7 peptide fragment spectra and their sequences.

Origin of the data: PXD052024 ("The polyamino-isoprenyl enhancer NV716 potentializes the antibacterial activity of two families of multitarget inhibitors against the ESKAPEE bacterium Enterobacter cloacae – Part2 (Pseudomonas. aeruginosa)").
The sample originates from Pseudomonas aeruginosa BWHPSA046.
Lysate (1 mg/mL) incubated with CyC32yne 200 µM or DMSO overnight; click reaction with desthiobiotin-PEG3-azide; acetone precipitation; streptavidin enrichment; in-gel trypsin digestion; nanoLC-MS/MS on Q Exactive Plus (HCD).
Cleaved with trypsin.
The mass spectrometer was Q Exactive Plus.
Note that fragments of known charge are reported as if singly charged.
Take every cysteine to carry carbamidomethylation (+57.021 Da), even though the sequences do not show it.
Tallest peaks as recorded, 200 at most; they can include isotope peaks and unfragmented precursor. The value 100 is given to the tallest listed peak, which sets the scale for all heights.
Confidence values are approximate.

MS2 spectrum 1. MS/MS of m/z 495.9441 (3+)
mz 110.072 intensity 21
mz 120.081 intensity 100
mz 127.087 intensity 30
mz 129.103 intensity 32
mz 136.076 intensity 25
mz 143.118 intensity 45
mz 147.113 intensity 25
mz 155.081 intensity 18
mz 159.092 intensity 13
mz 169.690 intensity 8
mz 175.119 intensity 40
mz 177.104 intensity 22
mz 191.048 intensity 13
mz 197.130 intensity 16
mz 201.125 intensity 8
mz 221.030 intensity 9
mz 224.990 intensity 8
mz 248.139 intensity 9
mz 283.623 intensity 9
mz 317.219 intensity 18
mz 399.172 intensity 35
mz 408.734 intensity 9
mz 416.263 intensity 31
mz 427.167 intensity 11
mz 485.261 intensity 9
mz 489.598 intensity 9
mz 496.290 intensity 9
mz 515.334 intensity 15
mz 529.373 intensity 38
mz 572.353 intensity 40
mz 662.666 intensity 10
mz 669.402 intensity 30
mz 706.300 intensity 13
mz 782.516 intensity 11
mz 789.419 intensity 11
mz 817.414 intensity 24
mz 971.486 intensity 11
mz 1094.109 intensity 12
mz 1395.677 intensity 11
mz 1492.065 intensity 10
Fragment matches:
* 175.119 = y1
* 416.263 = y4
* 515.334 = y5
* 572.353 = y6
* 669.402 = y7
* 408.734 = y8++
* 817.414 = b7
* 971.486 = b9
* 789.419 = a7
* 120.081 = imm(F)
Interpretation: EADRVVFPGVGAIR (confidence 0.90)
Modifications: none; Explained intensity: 38%; Cleavages seen: 6 of 13

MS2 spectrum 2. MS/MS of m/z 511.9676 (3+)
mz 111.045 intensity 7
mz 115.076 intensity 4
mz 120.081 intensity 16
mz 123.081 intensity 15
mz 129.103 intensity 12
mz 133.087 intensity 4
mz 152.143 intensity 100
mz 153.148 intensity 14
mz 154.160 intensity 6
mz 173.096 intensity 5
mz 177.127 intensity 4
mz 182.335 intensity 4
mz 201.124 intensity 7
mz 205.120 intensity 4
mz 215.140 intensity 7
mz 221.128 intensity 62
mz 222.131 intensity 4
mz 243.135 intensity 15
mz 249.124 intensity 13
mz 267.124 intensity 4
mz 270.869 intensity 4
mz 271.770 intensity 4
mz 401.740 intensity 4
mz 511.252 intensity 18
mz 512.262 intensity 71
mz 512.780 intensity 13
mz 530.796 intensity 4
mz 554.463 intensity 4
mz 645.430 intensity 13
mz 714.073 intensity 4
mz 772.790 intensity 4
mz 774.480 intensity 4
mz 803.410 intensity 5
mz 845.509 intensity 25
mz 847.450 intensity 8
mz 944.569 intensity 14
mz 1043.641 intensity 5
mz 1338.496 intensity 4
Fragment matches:
* 645.430 = y6
* 774.480 = y7
* 845.509 = y8
* 944.569 = y9
* 1043.641 = y10
* 249.124 = b2
* 129.103 = y1-H2O
* 221.128 = a2
* 120.081 = imm(F)
* 222.131 = a2 isotope
Interpretation: TFLEVVAESLGLKK (confidence 0.90)
Modifications: none; Explained intensity: 33%; Cleavages seen: 6 of 13

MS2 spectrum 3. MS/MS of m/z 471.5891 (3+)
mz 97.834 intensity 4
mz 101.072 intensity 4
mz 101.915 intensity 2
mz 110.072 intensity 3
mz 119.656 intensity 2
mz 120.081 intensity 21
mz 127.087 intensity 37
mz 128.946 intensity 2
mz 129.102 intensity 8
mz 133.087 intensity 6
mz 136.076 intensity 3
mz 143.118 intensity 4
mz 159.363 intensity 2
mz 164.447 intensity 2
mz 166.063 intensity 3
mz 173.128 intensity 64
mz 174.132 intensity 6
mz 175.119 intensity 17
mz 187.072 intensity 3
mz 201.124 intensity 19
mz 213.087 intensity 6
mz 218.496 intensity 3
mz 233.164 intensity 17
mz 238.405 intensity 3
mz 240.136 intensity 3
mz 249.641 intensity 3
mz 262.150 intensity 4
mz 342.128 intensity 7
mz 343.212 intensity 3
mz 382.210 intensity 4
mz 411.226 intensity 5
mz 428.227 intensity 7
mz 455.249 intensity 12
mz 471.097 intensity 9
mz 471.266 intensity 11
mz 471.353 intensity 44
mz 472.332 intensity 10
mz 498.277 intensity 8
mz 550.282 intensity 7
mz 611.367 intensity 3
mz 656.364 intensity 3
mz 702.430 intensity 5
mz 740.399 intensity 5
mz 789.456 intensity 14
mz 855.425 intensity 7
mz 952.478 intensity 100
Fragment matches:
* 175.119 = y1
* 262.150 = y2
* 498.277 = y4
* 249.641 = y4++
* 611.367 = y5
* 740.399 = y6
* 855.425 = y7
* 428.227 = y7++
* 952.478 = y8
* 550.282 = y9++
* 656.364 = y11++
* 201.124 = b2
* 343.212 = y3-H2O
* 173.128 = a2
* 213.087 = PD internal
* 342.128 = PDE internal
* 110.072 = imm(H)
* 120.081 = imm(F)
* 174.132 = a2 isotope
Interpretation: TVLFPDELHVSR (confidence 0.99)
Modifications: none; Explained intensity: 57%; Cleavages seen: 10 of 11

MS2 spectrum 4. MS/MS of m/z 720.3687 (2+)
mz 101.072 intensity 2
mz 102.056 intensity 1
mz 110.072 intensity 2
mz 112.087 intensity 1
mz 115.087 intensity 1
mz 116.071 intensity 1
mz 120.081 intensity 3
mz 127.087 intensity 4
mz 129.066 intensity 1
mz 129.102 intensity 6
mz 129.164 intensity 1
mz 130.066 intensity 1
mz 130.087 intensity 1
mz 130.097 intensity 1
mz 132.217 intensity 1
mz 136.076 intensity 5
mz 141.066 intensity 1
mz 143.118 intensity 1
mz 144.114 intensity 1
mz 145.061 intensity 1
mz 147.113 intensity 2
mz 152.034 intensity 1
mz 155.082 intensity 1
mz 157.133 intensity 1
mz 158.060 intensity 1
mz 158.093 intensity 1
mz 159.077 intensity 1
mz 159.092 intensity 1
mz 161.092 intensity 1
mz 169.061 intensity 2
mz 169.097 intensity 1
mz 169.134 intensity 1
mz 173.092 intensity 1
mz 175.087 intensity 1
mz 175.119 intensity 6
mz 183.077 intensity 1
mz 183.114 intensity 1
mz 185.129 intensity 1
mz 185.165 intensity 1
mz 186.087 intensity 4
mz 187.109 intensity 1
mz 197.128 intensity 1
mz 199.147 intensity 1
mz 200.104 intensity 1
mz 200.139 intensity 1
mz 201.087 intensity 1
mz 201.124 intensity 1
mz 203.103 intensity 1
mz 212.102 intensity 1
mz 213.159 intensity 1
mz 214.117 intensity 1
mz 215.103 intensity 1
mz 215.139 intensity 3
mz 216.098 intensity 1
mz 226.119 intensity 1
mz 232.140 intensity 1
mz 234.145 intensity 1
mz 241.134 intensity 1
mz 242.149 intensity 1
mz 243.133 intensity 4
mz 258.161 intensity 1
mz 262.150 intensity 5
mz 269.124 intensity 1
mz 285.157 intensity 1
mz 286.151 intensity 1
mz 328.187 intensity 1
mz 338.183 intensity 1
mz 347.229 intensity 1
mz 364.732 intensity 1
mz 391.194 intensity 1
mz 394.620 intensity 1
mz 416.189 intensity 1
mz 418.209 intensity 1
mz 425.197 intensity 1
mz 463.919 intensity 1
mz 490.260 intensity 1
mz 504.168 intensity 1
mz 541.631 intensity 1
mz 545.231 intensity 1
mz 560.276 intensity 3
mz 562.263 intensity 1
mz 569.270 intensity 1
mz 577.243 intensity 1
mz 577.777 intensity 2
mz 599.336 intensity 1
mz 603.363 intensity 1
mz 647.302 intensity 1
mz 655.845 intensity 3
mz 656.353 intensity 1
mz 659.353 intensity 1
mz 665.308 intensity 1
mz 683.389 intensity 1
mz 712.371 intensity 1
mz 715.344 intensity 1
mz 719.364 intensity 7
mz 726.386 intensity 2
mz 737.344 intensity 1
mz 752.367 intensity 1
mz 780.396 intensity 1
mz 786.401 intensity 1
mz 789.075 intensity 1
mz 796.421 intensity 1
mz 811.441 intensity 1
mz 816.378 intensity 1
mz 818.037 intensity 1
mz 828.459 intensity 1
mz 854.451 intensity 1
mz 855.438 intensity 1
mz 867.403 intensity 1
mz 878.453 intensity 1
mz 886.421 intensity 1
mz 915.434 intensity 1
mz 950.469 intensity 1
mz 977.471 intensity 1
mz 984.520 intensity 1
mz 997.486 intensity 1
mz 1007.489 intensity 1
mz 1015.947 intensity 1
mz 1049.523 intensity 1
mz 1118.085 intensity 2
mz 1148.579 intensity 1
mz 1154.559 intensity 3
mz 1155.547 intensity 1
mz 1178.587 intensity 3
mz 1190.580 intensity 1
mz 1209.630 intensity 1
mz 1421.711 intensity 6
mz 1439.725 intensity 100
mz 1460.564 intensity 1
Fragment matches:
* 175.119 = y1
* 262.150 = y2
* 391.194 = y3
* 490.260 = y4
* 655.845 = y10++
* 286.151 = b2
* 562.263 = b4
* 950.469 = b7
* 1178.587 = b9
* 158.093 = y1-NH3
* 269.124 = b2-NH3
* 416.189 = b3-NH3
* 545.231 = b4-NH3
* 102.056 = a1
* 1439.725 = precursor
* 101.072 = imm(Q)
* 112.087 = imm(R-NH3)
* 120.081 = imm(F)
* 656.353 = y10++ isotope
Interpretation: ERFEQFLVESR (confidence 0.90)
Modifications: none; Explained intensity: 52%; Cleavages seen: 7 of 10

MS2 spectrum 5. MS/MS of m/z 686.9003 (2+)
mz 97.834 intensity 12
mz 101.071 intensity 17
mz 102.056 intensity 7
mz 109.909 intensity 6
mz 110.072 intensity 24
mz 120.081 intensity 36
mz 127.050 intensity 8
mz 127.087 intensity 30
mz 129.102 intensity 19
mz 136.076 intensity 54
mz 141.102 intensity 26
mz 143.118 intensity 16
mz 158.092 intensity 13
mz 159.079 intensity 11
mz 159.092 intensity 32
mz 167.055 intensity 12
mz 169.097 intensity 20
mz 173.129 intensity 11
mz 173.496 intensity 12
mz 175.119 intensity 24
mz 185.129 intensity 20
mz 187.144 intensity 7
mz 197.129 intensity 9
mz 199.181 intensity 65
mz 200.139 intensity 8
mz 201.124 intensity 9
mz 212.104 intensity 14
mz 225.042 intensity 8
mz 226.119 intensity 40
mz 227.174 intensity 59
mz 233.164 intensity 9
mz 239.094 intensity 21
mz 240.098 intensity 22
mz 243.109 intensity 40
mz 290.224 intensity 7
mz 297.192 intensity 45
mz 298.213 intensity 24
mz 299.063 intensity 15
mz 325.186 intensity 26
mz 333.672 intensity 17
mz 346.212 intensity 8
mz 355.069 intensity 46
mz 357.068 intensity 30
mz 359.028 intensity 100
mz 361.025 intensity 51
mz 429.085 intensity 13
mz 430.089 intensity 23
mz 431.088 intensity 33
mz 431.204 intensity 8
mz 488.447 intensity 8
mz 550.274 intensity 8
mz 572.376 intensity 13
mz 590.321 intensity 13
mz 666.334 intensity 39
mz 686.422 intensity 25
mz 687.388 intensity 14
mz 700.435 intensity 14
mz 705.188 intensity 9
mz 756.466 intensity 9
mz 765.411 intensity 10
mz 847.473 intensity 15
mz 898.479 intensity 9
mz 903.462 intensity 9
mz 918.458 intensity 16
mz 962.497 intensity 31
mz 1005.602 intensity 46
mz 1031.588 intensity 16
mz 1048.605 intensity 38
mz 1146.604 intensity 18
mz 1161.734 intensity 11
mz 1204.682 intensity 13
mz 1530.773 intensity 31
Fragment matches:
* 346.212 = y4
* 572.376 = y6
* 700.435 = y8
* 847.473 = y9
* 962.497 = y10
* 1146.604 = y12
* 227.174 = b2
* 298.213 = b3
* 129.102 = y1-H2O
* 200.139 = y2-H2O
* 201.124 = y2-NH3
* 199.181 = a2
Interpretation: LLALDM(ox)GALIAGAK (confidence 0.99)
Modifications: oxidation on M6; Explained intensity: 18%; Cleavages seen: 7 of 13

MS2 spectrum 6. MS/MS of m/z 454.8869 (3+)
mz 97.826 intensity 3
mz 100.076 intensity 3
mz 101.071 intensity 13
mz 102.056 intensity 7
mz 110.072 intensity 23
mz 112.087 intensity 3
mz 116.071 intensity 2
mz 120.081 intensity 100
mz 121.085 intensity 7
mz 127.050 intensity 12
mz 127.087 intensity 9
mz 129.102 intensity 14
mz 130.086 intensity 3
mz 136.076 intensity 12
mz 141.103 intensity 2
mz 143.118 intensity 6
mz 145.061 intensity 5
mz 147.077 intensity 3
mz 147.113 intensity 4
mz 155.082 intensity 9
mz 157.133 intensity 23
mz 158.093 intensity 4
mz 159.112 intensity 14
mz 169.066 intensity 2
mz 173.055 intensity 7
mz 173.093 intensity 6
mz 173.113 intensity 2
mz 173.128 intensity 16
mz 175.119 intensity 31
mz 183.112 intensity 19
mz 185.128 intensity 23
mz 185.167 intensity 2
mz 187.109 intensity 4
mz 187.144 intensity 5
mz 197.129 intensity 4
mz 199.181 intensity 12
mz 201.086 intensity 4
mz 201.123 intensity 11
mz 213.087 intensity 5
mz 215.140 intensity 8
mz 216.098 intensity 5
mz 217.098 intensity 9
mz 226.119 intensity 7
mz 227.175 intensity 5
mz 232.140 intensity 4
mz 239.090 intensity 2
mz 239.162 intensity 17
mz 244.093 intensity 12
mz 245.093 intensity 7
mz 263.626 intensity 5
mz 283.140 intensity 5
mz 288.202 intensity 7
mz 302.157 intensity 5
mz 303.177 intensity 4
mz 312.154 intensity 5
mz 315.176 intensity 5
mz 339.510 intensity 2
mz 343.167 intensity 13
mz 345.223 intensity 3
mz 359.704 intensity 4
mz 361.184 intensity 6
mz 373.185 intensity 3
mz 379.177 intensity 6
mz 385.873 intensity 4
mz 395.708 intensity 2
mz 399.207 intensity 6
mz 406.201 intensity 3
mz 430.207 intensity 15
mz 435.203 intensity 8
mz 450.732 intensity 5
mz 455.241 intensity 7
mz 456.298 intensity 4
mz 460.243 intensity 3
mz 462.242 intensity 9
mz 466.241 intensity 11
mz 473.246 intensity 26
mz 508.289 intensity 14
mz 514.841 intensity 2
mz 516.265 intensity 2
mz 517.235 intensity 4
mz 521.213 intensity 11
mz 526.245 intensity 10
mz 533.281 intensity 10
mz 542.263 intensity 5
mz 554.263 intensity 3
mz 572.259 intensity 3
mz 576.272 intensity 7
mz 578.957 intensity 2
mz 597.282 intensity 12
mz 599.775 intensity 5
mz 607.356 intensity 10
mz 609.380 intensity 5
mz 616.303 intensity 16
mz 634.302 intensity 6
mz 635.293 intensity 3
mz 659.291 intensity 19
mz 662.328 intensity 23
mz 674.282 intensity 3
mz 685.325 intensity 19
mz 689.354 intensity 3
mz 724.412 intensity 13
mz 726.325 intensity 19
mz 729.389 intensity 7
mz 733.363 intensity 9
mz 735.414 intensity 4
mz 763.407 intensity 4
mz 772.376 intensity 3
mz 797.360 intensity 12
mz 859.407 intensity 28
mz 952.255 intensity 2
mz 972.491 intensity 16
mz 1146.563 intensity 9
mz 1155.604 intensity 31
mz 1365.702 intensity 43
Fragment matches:
* 147.113 = y1
* 435.203 = y3
* 572.259 = y4
* 659.291 = y5
* 772.376 = y6
* 859.407 = y7
* 430.207 = y7++
* 972.491 = y8
* 129.102 = y1-H2O
* 130.086 = y1-NH3
* 542.263 = y9-H2O++
* 245.093 = b2-NH3
* 101.071 = imm(Q)
* 102.056 = imm(E)
* 110.072 = imm(H)
* 120.081 = imm(F)
* 121.085 = imm(F) isotope
Interpretation: FNEISLSHCQK (confidence 0.99)
Modifications: only the fixed ones; Explained intensity: 25%; Cleavages seen: 7 of 10

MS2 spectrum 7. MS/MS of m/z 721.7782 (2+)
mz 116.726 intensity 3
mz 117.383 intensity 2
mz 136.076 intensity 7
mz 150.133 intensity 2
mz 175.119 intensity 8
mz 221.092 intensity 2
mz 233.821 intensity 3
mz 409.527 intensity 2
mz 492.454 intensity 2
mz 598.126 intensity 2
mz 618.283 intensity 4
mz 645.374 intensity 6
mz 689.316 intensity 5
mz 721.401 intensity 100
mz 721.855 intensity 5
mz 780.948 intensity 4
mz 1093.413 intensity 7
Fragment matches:
* 175.119 = y1
* 618.283 = y5
* 689.316 = y6
* 1093.413 = y9
* 221.092 = b2
* 136.076 = imm(Y)
Interpretation: YGEDCEAQDAER (confidence 0.90)
Modifications: only the fixed ones; Explained intensity: 20%; Cleavages seen: 5 of 11